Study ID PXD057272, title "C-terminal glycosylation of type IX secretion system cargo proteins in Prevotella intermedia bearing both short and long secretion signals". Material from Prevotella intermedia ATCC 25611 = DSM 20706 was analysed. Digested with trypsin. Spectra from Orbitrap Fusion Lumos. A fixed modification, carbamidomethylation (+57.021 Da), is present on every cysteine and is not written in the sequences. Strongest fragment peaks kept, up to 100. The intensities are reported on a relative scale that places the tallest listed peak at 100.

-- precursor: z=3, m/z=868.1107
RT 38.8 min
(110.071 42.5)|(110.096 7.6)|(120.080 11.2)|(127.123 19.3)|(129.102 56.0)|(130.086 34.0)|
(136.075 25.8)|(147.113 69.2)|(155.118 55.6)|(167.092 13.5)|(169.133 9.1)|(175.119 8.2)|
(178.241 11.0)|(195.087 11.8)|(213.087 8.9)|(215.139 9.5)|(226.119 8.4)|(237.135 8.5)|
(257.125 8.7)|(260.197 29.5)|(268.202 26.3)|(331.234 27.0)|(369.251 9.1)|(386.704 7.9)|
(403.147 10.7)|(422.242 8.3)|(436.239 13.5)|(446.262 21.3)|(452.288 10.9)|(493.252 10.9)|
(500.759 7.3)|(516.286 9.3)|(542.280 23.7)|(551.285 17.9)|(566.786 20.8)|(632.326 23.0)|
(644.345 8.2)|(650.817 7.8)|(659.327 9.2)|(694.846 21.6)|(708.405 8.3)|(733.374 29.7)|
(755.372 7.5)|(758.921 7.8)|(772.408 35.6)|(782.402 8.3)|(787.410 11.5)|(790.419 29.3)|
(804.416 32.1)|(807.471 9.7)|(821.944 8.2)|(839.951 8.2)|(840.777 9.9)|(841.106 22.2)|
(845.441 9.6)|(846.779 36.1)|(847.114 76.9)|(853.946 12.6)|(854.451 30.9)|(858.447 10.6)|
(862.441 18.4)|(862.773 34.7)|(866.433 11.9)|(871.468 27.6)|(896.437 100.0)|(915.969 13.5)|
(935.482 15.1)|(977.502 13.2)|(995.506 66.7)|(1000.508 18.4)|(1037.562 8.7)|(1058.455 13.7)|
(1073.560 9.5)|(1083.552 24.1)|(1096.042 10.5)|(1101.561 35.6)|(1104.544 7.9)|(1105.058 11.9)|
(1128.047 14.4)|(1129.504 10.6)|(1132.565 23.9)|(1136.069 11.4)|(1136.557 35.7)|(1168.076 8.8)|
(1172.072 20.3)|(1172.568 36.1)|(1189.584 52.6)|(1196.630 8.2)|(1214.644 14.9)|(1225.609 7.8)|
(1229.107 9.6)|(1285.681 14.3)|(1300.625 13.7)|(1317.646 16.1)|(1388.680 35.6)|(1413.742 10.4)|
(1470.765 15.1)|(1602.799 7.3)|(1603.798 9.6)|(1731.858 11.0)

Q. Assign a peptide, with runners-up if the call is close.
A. [Delta:H(2)C(2)]-KLTM[Oxidation]QQVETIAQGHVYTGEDALK (high)

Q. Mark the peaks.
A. 110.07 -> immonium H, 127.12 -> a1, 129.10 -> y1-H2O, 130.09 -> y1-NH3, 136.08 -> immonium Y, 147.11 -> y1, 155.12 -> b1, 167.09 -> internal GH-CO, 195.09 -> internal GH, 215.14 -> internal LT, 237.14 -> internal HV, 257.13 -> internal QQ, 260.20 -> y2, 268.20 -> b2, 331.23 -> y3, 369.25 -> b3, 386.70 -> b6(2+), 403.15 -> internal TGED, 436.24 -> b7(2+), 446.26 -> y4, 452.29 -> b4-CH4SO, 500.76 -> b8(2+), 516.29 -> b4, 542.28 -> b9-H2O(2+), 551.29 -> b9(2+), 566.79 -> y10(2+), 632.33 -> y6, 644.35 -> b5, 650.82 -> y12-NH3(2+), 659.33 -> y12(2+), 694.85 -> y13(2+), 708.41 -> b6-CH4SO, 733.37 -> y7, 755.37 -> b6-NH3, 772.41 -> b6, 804.42 -> b14(2+), 807.47 -> b7-CH4SO, 845.44 -> b15-NH3(2+), 846.78 -> prec-CH4SO(3+), 847.11 -> prec-CH4SO(3+) 13C, 853.95 -> b15(2+), 854.45 -> b7-NH3, 862.44 -> prec-NH3(3+), 862.77 -> prec-NH3(3+) 13C, 866.43 -> y16(2+), 871.47 -> b7, 896.44 -> y8, 915.97 -> y17(2+), 935.48 -> b16(2+), 977.50 -> y9-H2O, 995.51 -> y9, 1000.51 -> b8, 1037.56 -> b9-CH4SO, 1083.55 -> b9-H2O, 1101.56 -> b9, 1128.05 -> b20-NH3(2+), 1132.57 -> y10, 1136.07 -> y21-CH4SO(2+), 1136.56 -> b20(2+), 1168.08 -> y21(2+), 1172.07 -> b21(2+), 1172.57 -> y11-NH3, 1189.58 -> y11, 1196.63 -> b10-H2O, 1214.64 -> b10, 1285.68 -> b11, 1300.63 -> y12-NH3, 1317.65 -> y12, 1388.68 -> y13, 1413.74 -> b12, 1470.77 -> b13, 1731.86 -> y16

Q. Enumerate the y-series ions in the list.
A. y1, y2, y3, y4, y6, y7, y8, y9, y10, y11, y12, y13, y16, y17 and y21.